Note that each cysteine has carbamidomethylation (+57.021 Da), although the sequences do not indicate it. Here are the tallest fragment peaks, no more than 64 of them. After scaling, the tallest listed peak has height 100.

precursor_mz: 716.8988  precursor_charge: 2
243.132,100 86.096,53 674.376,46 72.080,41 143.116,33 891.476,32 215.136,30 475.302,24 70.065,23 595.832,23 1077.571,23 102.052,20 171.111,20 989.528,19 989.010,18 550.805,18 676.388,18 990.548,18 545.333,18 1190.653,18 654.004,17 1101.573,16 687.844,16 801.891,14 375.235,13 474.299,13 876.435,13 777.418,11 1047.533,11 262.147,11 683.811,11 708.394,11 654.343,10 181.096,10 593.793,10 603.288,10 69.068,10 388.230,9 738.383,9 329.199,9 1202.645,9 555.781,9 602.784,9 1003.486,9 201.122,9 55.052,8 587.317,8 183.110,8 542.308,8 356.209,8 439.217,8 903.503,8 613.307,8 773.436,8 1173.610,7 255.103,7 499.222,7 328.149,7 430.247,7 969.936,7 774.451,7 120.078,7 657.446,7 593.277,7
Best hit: LELSVNTIESSLK [0.99]
Mods: none
Precursor mass error: +0.7 ppm
Cleavages seen: 7 of 12
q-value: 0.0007
Protein match: C2 domain-containing protein (L484_009515, W9RCA0)
Residues: 112-124
Order not fixed by the main ion series: L1-E2, I8-S11, L12-K13
Assigned peaks:
V immonium: 72.08
L/I immonium: 86.10
a2: 215.14
b2: 243.13
b3: 356.21
b5: 542.31
y11-NH3++: 587.32
y11++: 595.83
y6: 676.39
p-NH3++: 708.39
y7: 777.42
y8: 891.48
y9: 990.55
y10: 1077.57
b11: 1173.61
y11: 1190.65

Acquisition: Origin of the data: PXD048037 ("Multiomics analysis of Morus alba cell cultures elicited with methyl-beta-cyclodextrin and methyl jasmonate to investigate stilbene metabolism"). The sample comes from Morus alba. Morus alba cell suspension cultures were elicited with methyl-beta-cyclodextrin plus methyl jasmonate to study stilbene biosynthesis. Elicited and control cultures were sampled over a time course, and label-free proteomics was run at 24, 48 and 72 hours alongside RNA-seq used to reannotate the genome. Conditions of this sample: material: suspension culture cells; extract: total protein, phenol extraction, tryptic digest; time: 72 h. The digest was prepared with trypsin. How were the spectra acquired? On 6550 iFunnel Q-TOF LC/MS, using CID.